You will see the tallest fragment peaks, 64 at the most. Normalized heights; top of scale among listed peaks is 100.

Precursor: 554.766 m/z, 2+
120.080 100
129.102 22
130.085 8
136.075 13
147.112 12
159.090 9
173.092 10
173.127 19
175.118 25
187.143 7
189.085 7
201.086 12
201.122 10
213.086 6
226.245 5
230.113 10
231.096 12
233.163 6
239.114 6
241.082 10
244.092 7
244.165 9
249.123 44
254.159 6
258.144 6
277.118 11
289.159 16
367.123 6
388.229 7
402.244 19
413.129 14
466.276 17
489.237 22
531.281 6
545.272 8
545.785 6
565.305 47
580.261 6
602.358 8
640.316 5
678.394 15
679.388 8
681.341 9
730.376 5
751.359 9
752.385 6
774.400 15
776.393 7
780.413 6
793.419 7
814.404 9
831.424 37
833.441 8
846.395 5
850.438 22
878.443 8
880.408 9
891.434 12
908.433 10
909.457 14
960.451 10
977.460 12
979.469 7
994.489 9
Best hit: EEGDIYLNR
How sure: secure
Mods: none
Theoretical neutral mass: 1107.5197 Da
Share of listed intensity explained: 26%
Bonds covered: 8 of 8
Protein's organism: Caenorhabditis elegans
Precursor neutral mass: 1107.517 Da
Fragment assignments: y1 at 175.118 | y2 at 289.159 | y3 at 402.244 | y4 at 565.305 | y5 at 678.394 | y6 at 793.419 | y7 at 850.438 | y8 at 979.469 | y6-NH3 at 776.393 | b2-H2O at 241.082 | b4-H2O at 413.129 | a2 at 231.096 | imm. Y at 136.075

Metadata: The specimen is from Caenorhabditis elegans. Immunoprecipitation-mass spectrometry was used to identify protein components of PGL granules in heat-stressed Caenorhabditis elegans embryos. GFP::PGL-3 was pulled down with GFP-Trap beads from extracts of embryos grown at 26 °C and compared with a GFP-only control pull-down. Sample conditions: material: embryos; treatment: heat stress (26 °C); extract: GFP-Trap immunoprecipitation. The proteins had been digested by trypsin. Data were collected with HCD fragmentation on Orbitrap Exploris 480.